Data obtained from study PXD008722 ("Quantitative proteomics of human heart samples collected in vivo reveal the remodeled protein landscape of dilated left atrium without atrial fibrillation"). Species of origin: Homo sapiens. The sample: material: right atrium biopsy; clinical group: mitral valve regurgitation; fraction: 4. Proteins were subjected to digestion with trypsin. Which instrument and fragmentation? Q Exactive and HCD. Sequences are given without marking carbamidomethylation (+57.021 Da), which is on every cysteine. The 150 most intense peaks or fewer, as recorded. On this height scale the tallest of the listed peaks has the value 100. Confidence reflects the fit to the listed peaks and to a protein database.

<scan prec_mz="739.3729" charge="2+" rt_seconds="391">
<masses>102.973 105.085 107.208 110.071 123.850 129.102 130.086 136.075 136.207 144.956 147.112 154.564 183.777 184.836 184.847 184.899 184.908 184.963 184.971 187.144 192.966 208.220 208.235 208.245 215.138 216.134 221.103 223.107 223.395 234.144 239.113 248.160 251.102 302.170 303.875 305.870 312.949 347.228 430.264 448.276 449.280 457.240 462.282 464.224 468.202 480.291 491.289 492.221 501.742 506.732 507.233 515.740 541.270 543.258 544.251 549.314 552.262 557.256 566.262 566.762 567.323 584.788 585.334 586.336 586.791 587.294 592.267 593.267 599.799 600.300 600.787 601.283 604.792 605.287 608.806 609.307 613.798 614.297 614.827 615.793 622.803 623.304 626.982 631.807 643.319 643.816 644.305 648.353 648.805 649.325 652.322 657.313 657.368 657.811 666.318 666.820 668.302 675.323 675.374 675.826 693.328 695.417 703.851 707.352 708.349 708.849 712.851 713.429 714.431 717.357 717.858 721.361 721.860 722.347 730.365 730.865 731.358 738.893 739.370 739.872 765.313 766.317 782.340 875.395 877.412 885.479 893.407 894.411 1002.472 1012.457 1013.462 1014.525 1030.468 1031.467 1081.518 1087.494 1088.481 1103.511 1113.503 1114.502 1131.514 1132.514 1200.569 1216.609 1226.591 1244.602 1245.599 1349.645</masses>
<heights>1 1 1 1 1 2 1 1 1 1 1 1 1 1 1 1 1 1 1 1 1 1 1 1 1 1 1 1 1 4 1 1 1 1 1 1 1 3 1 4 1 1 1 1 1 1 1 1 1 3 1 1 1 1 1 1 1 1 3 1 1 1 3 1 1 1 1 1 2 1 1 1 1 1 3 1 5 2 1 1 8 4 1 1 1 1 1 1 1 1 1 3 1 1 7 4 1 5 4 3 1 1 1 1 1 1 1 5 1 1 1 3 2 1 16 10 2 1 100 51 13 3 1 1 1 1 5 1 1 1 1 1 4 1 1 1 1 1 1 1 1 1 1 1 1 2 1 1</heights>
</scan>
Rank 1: YSGREGDKHTLSK
Certainty: 99%
Could also be: none
Intensity explained: 85%
Bond coverage: 9 of 12
Taxon: Homo sapiens
Assignments: 147.112 y1 | 234.144 y2 | 347.228 y3 | 448.276 y4 | 585.334 y5 | 713.429 y6 | 885.479 y8 | 1014.525 y9 | 251.102 b2 | 464.224 b4 | 593.267 b5 | 765.313 b7 | 893.407 b8 | 1030.468 b9 | 515.740 b9++ | 1131.514 b10 | 566.262 b10++ | 1244.602 b11 | 622.803 b11++ | 666.318 b12++ | 129.102 y1-H2O | 130.086 y1-NH3 | 216.134 y2-H2O | 430.264 y4-H2O | 567.323 y5-H2O | 695.417 y6-H2O | 649.325 y12-NH3++ | 875.395 b8-H2O | 1012.457 b9-H2O | 506.732 b9-H2O++ | 1113.503 b10-H2O | 557.256 b10-H2O++ | 1226.591 b11-H2O | 613.798 b11-H2O++ | 657.313 b12-H2O++ | 223.107 a2 | 1002.472 a9 | 1216.609 a11 | 730.365 prec-H2O++ | 739.370 prec++ | 187.144 TL-CO internal | 215.138 TL internal | 221.103 HT-H2O internal | 239.113 HT internal | 302.170 TLS internal | 480.291 KHTL internal | 110.071 immonium H | 136.075 immonium Y | 449.280 y4 13C | 507.233 b9-H2O++ 13C | 566.762 b10++ 13C | 586.336 y5 13C | 614.297 b11-H2O++ 13C | 623.304 b11++ 13C | 657.811 b12-H2O++ 13C | 666.820 b12++ 13C | 714.431 y6 13C | 730.865 prec-H2O++ 13C | 739.872 prec++ 13C | 766.317 b7 13C | 894.411 b8 13C | 1013.462 b9-H2O 13C | 1031.467 b9 13C | 1114.502 b10-H2O 13C | 1132.514 b10 13C | 1245.599 b11 13C